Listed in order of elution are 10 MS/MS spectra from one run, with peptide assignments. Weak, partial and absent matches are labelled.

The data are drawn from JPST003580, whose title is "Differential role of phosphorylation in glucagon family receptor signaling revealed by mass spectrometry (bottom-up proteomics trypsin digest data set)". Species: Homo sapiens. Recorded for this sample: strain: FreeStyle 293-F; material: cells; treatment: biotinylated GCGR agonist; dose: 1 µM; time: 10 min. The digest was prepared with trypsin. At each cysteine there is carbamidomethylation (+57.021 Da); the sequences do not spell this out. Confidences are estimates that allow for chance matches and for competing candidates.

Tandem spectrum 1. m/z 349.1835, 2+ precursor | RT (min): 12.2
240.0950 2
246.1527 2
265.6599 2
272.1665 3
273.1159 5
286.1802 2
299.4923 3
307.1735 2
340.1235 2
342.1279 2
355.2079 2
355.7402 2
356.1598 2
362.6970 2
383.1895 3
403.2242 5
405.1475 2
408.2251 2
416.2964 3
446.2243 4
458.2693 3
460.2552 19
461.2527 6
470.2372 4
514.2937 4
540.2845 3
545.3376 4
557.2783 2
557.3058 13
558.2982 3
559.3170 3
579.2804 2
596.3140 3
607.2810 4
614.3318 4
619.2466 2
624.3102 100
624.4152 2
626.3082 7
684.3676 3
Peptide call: no confident match

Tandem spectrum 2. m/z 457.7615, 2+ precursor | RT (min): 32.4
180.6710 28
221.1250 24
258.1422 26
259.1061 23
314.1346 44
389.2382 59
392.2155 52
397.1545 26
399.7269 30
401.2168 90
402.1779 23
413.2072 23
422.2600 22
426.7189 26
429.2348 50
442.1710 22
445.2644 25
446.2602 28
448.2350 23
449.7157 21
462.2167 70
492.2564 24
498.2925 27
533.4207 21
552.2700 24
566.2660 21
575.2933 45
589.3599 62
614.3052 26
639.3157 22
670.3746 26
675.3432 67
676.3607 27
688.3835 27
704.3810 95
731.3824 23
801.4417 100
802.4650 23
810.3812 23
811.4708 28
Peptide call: IPDTVLEK, near certain
Backbone bonds with an ion: 4 of 7
Assigned peaks:
180.6710 28 ?
221.1250 24 ?
258.1422 26 y2-H2O
259.1061 23 ?
314.1346 44 internal-PDT
389.2382 59 y3
392.2155 52 y7-H2O++
397.1545 26 ?
399.7269 30 ?
401.2168 90 y7++
402.1779 23 ?
413.2072 23 ?
422.2600 22 ?
426.7189 26 ?
429.2348 50 internal-DTVL
442.1710 22 ?
445.2644 25 ?
446.2602 28 ?
448.2350 23 ?
449.7157 21 ?
462.2167 70 ?
492.2564 24 ?
498.2925 27 ?
533.4207 21 ?
552.2700 24 ?
566.2660 21 ?
575.2933 45 ?
589.3599 62 y5
614.3052 26 ?
639.3157 22 ?
670.3746 26 ?
675.3432 67 ?
676.3607 27 ?
688.3835 27 ?
704.3810 95 y6
731.3824 23 ?
801.4417 100 y7
802.4650 23 ?
810.3812 23 ?
811.4708 28 ?

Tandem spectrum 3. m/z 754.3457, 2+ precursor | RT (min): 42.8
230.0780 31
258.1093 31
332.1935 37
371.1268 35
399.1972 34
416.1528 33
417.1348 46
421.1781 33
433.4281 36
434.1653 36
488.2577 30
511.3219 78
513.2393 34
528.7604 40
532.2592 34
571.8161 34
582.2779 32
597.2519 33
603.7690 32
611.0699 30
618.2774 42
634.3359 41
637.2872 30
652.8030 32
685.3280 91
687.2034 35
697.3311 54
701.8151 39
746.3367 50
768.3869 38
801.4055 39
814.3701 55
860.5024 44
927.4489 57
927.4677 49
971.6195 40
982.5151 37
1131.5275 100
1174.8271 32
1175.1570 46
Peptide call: DNFGFIETANHDK, near certain
Backbone bonds with an ion: 8 of 12
Assigned peaks:
230.0780 31 b2
258.1093 31 ?
332.1935 37 ?
371.1268 35 ?
399.1972 34 y3
416.1528 33 b4-H2O
417.1348 46 b4-NH3
421.1781 33 ?
433.4281 36 ?
434.1653 36 b4
488.2577 30 ?
511.3219 78 ?
513.2393 34 y4
528.7604 40 y9-H2O++
532.2592 34 ?
571.8161 34 ?
582.2779 32 ?
597.2519 33 ?
603.7690 32 ?
611.0699 30 ?
618.2774 42 ?
634.3359 41 ?
637.2872 30 ?
652.8030 32 ?
685.3280 91 y6
687.2034 35 ?
697.3311 54 ?
701.8151 39 ?
746.3367 50 ?
768.3869 38 ?
801.4055 39 ?
814.3701 55 y7
860.5024 44 ?
927.4489 57 y8
927.4677 49 ?
971.6195 40 ?
982.5151 37 ?
1131.5275 100 y10
1174.8271 32 ?
1175.1570 46 ?

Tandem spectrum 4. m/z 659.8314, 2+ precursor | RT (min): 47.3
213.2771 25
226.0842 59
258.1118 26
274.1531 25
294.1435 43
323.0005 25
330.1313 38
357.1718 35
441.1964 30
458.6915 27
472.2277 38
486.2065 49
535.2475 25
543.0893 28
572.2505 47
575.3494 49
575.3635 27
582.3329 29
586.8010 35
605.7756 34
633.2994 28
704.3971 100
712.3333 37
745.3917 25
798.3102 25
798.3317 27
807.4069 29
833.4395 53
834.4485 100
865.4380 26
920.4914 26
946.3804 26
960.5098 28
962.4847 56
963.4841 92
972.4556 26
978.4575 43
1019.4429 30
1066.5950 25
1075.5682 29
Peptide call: ENLEEEAIIMK, very likely
Backbone bonds with an ion: 5 of 10
Assigned peaks:
213.2771 25 ?
226.0842 59 b2-H2O
258.1118 26 ?
274.1531 25 ?
294.1435 43 ?
323.0005 25 ?
330.1313 38 internal-EEA
357.1718 35 b3
441.1964 30 ?
458.6915 27 ?
472.2277 38 ?
486.2065 49 ?
535.2475 25 ?
543.0893 28 ?
572.2505 47 ?
575.3494 49 ?
575.3635 27 y5
582.3329 29 ?
586.8010 35 y10-NH3++
605.7756 34 ?
633.2994 28 ?
704.3971 100 y6
712.3333 37 ?
745.3917 25 ?
798.3102 25 b7-NH3
798.3317 27 ?
807.4069 29 ?
833.4395 53 y7
834.4485 100 ?
865.4380 26 ?
920.4914 26 ?
946.3804 26 ?
960.5098 28 ?
962.4847 56 y8
963.4841 92 ?
972.4556 26 ?
978.4575 43 ?
1019.4429 30 ?
1066.5950 25 ?
1075.5682 29 y9

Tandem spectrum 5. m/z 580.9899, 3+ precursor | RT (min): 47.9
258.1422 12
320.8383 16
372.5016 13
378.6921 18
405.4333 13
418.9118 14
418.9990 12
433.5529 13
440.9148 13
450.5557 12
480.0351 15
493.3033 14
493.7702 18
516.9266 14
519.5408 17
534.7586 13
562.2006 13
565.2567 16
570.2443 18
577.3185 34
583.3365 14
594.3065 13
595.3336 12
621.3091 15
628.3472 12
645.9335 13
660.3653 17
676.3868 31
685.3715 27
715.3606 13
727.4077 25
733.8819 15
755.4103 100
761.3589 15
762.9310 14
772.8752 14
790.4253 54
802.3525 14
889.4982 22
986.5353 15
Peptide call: unassigned

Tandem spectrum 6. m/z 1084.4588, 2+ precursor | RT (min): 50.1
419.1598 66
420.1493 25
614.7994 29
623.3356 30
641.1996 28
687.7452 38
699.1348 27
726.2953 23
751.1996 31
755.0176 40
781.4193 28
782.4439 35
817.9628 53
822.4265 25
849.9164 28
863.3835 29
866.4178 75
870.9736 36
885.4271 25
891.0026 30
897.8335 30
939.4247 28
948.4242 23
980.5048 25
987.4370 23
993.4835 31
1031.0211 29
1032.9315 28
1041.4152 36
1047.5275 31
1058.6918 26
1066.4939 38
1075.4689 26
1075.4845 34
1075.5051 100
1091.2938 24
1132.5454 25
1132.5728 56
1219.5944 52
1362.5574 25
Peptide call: no reliable match

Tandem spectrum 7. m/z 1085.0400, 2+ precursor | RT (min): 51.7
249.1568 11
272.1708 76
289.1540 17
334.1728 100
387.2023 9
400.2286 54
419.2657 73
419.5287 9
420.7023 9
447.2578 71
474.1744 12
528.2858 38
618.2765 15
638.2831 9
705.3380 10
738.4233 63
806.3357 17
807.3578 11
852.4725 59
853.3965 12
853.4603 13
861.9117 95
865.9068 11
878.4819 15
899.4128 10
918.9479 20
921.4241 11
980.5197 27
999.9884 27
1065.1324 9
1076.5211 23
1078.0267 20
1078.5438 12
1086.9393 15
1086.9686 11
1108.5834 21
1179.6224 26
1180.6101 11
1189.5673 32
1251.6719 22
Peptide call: VAYIPDEMAAQQNPLQQPR, near certain
Backbone bonds with an ion: 11 of 18
Assigned peaks:
249.1568 11 ?
272.1708 76 y2
289.1540 17 ?
334.1728 100 b3
387.2023 9 ?
400.2286 54 y3
419.2657 73 a4
419.5287 9 ?
420.7023 9 ?
447.2578 71 b4
474.1744 12 ?
528.2858 38 y4
618.2765 15 ?
638.2831 9 ?
705.3380 10 ?
738.4233 63 y6
806.3357 17 ?
807.3578 11 ?
852.4725 59 y7
853.3965 12 y15-NH3++
853.4603 13 ?
861.9117 95 y15++
865.9068 11 ?
878.4819 15 ?
899.4128 10 ?
918.9479 20 ?
921.4241 11 ?
980.5197 27 y8
999.9884 27 y17++
1065.1324 9 ?
1076.5211 23 parent-NH3++
1078.0267 20 ?
1078.5438 12 ?
1086.9393 15 ?
1086.9686 11 ?
1108.5834 21 y9
1179.6224 26 y10
1180.6101 11 ?
1189.5673 32 b11
1251.6719 22 ?

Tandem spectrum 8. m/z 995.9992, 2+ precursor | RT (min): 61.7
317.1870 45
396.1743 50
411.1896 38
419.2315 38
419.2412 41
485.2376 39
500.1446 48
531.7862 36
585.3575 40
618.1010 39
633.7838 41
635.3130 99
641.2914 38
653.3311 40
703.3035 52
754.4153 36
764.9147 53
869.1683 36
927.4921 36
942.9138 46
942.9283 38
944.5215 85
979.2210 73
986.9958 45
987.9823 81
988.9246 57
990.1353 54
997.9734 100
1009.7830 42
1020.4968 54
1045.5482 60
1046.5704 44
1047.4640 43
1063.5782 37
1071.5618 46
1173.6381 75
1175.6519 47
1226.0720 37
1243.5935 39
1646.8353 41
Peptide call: GSSLGTEWQTPVISEPFR, very likely
Backbone bonds with an ion: 7 of 17
Assigned peaks:
317.1870 45 ?
396.1743 50 ?
411.1896 38 ?
419.2315 38 ?
419.2412 41 y3
485.2376 39 b6-H2O
500.1446 48 ?
531.7862 36 ?
585.3575 40 ?
618.1010 39 ?
633.7838 41 ?
635.3130 99 y5
641.2914 38 ?
653.3311 40 ?
703.3035 52 ?
754.4153 36 ?
764.9147 53 ?
869.1683 36 ?
927.4921 36 y8-NH3
942.9138 46 ?
942.9283 38 ?
944.5215 85 y8
979.2210 73 ?
986.9958 45 parent-H2O++
987.9823 81 ?
988.9246 57 ?
990.1353 54 ?
997.9734 100 ?
1009.7830 42 ?
1020.4968 54 ?
1045.5482 60 y9
1046.5704 44 ?
1047.4640 43 b10
1063.5782 37 ?
1071.5618 46 ?
1173.6381 75 y10
1175.6519 47 ?
1226.0720 37 ?
1243.5935 39 b12
1646.8353 41 y14

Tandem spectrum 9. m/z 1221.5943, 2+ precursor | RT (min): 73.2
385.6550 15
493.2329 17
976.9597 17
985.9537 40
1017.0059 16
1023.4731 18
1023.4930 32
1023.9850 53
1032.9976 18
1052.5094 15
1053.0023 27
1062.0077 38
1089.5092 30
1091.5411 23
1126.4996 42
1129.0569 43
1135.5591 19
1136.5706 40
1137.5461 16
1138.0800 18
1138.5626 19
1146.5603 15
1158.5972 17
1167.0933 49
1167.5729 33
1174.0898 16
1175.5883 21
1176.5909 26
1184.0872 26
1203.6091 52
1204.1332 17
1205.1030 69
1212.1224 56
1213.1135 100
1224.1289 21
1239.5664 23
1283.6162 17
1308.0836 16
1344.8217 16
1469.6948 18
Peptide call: IDTYLNAALDLLGGEDGLCQYK, toss-up
Assigned peaks:
385.6550 15 ?
493.2329 17 b4
976.9597 17 ?
985.9537 40 ?
1017.0059 16 ?
1023.4731 18 ?
1023.4930 32 ?
1023.9850 53 ?
1032.9976 18 ?
1052.5094 15 ?
1053.0023 27 ?
1062.0077 38 ?
1089.5092 30 ?
1091.5411 23 ?
1126.4996 42 y10
1129.0569 43 ?
1135.5591 19 ?
1136.5706 40 ?
1137.5461 16 ?
1138.0800 18 ?
1138.5626 19 ?
1146.5603 15 ?
1158.5972 17 ?
1167.0933 49 ?
1167.5729 33 ?
1174.0898 16 ?
1175.5883 21 ?
1176.5909 26 ?
1184.0872 26 ?
1203.6091 52 b11
1204.1332 17 ?
1205.1030 69 ?
1212.1224 56 ?
1213.1135 100 ?
1224.1289 21 ?
1239.5664 23 y11
1283.6162 17 ?
1308.0836 16 ?
1344.8217 16 ?
1469.6948 18 ?

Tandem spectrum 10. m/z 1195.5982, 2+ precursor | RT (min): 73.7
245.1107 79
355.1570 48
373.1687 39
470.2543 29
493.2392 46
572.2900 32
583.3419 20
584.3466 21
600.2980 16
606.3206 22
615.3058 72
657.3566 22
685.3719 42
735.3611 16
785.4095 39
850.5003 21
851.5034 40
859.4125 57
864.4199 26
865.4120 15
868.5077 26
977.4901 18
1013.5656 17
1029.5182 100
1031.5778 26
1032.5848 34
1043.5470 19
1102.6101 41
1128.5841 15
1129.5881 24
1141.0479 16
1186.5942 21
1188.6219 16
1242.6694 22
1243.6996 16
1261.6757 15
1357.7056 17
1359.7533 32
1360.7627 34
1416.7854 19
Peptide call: ESILEILDEEELLEELCVSK, very likely
Backbone bonds with an ion: 7 of 19
Assigned peaks:
245.1107 79 ?
355.1570 48 ?
373.1687 39 ?
470.2543 29 ?
493.2392 46 y4
572.2900 32 b5
583.3419 20 ?
584.3466 21 ?
600.2980 16 ?
606.3206 22 y5
615.3058 72 ?
657.3566 22 ?
685.3719 42 b6
735.3611 16 y6
785.4095 39 ?
850.5003 21 ?
851.5034 40 ?
859.4125 57 ?
864.4199 26 y7
865.4120 15 ?
868.5077 26 ?
977.4901 18 y8
1013.5656 17 ?
1029.5182 100 ?
1031.5778 26 ?
1032.5848 34 ?
1043.5470 19 ?
1102.6101 41 ?
1128.5841 15 ?
1129.5881 24 ?
1141.0479 16 ?
1186.5942 21 parent-H2O++
1188.6219 16 ?
1242.6694 22 ?
1243.6996 16 ?
1261.6757 15 ?
1357.7056 17 ?
1359.7533 32 ?
1360.7627 34 ?
1416.7854 19 ?
Looks chimeric with: QIVEILTAYASAVGIGTTQVQPE [z=2] - y2 245.11, y3 373.17, b4 470.25, b5 583.34, y5 600.30, y8 859.41, b8 868.51, y10 1029.52, b10 1102.61, y11 1128.58